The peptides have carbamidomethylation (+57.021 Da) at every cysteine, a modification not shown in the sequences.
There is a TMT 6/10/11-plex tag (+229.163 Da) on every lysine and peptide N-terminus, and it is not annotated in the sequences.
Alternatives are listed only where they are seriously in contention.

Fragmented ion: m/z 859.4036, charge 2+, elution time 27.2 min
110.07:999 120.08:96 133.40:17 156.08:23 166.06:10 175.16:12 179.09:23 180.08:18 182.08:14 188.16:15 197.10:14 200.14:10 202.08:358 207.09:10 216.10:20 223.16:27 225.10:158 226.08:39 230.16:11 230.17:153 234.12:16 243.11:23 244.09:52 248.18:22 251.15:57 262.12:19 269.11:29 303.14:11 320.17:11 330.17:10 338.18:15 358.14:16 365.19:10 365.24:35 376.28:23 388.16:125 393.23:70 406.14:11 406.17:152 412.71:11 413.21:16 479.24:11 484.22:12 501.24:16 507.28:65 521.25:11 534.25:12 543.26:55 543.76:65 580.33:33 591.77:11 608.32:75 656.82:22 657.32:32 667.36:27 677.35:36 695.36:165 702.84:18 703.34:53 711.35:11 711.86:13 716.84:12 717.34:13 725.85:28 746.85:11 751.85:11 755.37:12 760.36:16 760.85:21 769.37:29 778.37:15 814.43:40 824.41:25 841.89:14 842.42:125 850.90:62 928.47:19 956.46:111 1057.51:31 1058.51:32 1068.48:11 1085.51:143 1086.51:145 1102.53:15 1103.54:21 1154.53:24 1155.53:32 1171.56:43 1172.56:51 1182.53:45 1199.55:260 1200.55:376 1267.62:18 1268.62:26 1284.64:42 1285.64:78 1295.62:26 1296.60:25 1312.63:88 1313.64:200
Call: YNTSFNENLHSY 99%
Mods: only the fixed ones
Elemental formula: C74[13C]4H109N18[15N]O25
Error: -1.2 ppm
Neutral mass: 1716.793 Da
Peptide ends: one end was not made by the enzyme
Order not shown by the fragments: none
Fragment annotation: [(182.08, "y1"), (269.11, "y2"), (406.17, "y3"), (393.23, "b1"), (507.28, "b2"), (608.32, "b3"), (695.36, "b4"), (842.42, "b5"), (956.46, "b6"), (1085.51, "b7"), (1199.55, "b8"), (1312.63, "b9"), (388.16, "y3-H2O"), (501.24, "y4-H2O"), (677.35, "b4-H2O"), (824.41, "b5-H2O"), (1068.48, "b7-NH3"), (1182.53, "b8-NH3"), (1295.62, "b9-NH3"), (716.84, "b10-NH3^2"), (365.24, "a1"), (580.33, "a3"), (667.36, "a4"), (814.43, "a5"), (928.47, "a6"), (1057.51, "a7"), (1171.56, "a8"), (1284.64, "a9"), (850.90, "precursor-NH3^2"), (197.10, "int HS-CO"), (207.09, "int HS-H2O"), (216.10, "int NT"), (223.16, "int LH-CO"), (225.10, "int HS"), (226.08, "int NE-H2O"), (234.12, "int FN-CO"), (244.09, "int NE"), (251.15, "int LH"), (262.12, "int FN"), (320.17, "int LHS-H2O"), (338.18, "int LHS"), (358.14, "int NEN"), (365.19, "int NLH"), (110.07, "immonium H"), (120.08, "immonium F"), (230.17, "tag ion"), (717.34, "b10-NH3^2 iso1"), (1058.51, "a7 iso1"), (1086.51, "b7 iso1"), (1172.56, "a8 iso1"), (1200.55, "b8 iso1")]

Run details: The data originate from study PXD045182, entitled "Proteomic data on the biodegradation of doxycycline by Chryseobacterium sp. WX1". Sample from Chryseobacterium sp. P567. Sample conditions: strain: WX1; material: cells; time: 24 h; medium: doxycycline degradation medium. Enzyme: trypsin. Mass spectrometer Orbitrap Exploris 480, fragmentation HCD.